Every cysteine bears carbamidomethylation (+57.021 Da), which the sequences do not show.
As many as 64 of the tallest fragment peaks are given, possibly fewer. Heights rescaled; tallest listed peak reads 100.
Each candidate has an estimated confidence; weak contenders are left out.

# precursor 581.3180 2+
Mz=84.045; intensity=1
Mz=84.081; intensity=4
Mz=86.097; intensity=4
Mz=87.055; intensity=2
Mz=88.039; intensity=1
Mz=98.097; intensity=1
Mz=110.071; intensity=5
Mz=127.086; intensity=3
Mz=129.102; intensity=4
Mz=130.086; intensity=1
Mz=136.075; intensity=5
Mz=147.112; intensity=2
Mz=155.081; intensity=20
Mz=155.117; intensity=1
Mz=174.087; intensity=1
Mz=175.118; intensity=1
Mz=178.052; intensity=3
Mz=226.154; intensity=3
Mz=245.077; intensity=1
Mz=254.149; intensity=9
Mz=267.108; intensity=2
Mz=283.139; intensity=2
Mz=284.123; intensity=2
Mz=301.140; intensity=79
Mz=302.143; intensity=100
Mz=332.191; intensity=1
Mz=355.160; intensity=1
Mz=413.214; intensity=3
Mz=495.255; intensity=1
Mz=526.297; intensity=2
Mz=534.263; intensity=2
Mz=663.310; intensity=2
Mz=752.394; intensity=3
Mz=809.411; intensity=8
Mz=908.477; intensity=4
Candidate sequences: {"[Delta:H(2)C(2)]-AGVVGPELHEK": 0.70, "anything else": 0.30}
Observed mass: 1160.621 Da
Peaks accounted for:
ion	m/z
b2	155.081
b3	254.149
y7	809.411
H immonium	110.071
L/I immonium	86.097
K-NH3 immonium	84.081
y8	908.477
y1-H2O	129.102
y6	752.394
a2	127.086
a3	226.154
y3	413.214
y1	147.112
GPE internal	284.123
y4	526.297
E-H2O immonium	84.045
y1-NH3	130.086

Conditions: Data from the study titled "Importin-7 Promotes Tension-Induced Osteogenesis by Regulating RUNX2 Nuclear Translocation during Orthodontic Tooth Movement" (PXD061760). Origin (species): Rattus norvegicus. Sample details: material: bone marrow mesenchymal stem cells (lysate); pull-down: anti-IPO7 antibody; extract: immunoprecipitate. The sample was digested using trypsin. The experiment used Q Exactive as its mass spectrometer. These are deconvoluted peaks, so an ion of higher charge, the precursor included, can appear at its 1+ m/z.